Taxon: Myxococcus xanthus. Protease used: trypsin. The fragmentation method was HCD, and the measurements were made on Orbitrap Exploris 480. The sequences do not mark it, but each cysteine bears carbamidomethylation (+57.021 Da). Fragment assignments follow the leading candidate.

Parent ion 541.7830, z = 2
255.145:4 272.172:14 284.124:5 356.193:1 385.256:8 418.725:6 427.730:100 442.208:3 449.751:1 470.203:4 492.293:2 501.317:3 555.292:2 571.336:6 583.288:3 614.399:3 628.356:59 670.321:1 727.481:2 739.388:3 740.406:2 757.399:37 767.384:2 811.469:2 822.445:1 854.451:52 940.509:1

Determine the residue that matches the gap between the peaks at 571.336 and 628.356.
The gap is 57.020, which matches glycine (G), residue mass 57.021.

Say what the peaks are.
[(272.17, "y2 +PR"), (385.26, "y3 +I"), (571.34, "y4 +W"), (628.36, "y5 +G"), (757.40, "y6 +E"), (854.45, "y7 +P"), (427.73, "y7^2"), (255.15, "y2-NH3"), (739.39, "y6-H2O"), (418.73, "y7-H2O^2"), (284.12, "internal PEG"), (470.20, "internal PEGW"), (583.29, "internal PEGWI")]

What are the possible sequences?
{"DLPEGWIPR": "secure"}

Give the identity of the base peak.
m/z 427.730 is y7^2: the last 7 residues (PEGWIPR), charge 2+.